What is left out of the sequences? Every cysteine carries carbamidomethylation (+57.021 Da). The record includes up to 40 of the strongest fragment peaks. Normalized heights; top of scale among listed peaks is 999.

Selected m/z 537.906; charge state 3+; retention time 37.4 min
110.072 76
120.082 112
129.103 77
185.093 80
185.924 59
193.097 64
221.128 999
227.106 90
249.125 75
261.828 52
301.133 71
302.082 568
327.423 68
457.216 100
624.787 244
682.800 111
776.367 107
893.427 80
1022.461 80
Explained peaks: a2 = 221.13, y11^2+ = 624.79, F immonium = 120.08, y9 = 1022.46, y8 = 893.43, y1-18 = 129.10, b2 = 249.13
ID: TFDPEEAEEDKSSK (fairly high)
Modifications: none
Elemental formula: C67H102N16O30
Explained intensity: 54%
Bonds covered: 4 of 13
Order not fixed by the main ion series: T1-F2, P4-E5, A7-K14

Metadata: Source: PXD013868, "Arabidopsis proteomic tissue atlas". This one is from Arabidopsis thaliana. Sample details: strain: Columbia-0; genotype: wild type. Proteins were digested with trypsin. Acquisition details: instrument Q Exactive HF, fragmentation HCD.